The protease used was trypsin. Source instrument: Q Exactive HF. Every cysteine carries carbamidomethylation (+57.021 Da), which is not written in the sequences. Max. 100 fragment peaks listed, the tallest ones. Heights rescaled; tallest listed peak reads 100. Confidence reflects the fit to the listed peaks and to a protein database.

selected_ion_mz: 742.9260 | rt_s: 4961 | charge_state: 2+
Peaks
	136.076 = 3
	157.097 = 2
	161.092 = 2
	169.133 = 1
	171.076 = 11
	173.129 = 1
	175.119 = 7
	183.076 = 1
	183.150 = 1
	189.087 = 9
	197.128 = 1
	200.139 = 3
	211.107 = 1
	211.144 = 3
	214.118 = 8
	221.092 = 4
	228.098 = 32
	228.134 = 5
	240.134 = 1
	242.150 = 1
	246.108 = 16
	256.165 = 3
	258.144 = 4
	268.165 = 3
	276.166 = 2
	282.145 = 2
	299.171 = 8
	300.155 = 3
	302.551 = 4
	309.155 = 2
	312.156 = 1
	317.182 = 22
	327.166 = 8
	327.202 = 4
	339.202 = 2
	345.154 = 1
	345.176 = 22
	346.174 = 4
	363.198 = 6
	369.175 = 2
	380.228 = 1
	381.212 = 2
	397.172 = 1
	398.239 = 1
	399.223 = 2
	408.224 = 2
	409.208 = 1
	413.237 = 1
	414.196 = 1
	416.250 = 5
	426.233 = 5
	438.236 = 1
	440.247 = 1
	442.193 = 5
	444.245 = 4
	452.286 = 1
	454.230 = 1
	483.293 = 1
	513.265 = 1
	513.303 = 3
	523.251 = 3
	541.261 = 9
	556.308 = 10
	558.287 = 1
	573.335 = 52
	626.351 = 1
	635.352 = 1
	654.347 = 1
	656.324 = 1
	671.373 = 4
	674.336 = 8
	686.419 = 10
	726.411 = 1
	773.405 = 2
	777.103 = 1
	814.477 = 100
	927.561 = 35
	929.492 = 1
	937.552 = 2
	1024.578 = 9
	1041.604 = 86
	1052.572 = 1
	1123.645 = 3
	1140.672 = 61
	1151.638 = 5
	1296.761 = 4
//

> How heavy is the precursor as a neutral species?
Applying (m/z − 1.00728) × 2 yields 1483.837 Da.

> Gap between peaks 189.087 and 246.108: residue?
With a residue mass of 57.021, glycine (G) matches the gap of 57.021.

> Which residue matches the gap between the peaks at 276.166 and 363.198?
Gap of 87.032 observed, consistent with residue mass 87.032 for serine (S).

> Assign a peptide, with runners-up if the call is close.
STGVVNLAGLPISTR (99%)

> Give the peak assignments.
mz,ion
175.119,y1
276.166,y2
363.198,y3
573.335,y5
686.419,y6
814.477,y8
927.561,y9
1041.604,y10
1140.672,y11
1296.761,y13
189.087,b2
246.108,b3
345.176,b4
444.245,b5
558.287,b6
671.373,b7
346.174,y3-NH3
556.308,y5-NH3
726.411,y7-NH3
1024.578,y10-NH3
1123.645,y11-NH3
171.076,b2-H2O
228.098,b3-H2O
327.166,b4-H2O
426.233,b5-H2O
541.261,b6-NH3
654.347,b7-NH3
161.092,a2
317.182,a4
416.250,a5
157.097,internal-GV
183.150,internal-LP-CO
200.139,internal-NL-CO
211.144,internal-LP
214.118,internal-VN
228.134,internal-NL
240.134,internal-TGV-H2O
242.150,internal-LAG
256.165,internal-GVV
258.144,internal-TGV
268.165,internal-GLP
299.171,internal-NLA
327.202,internal-VNL
339.202,internal-AGLP
398.239,internal-VNLA
399.223,internal-PIST

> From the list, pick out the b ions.
b2, b3, b4, b5, b6 and b7.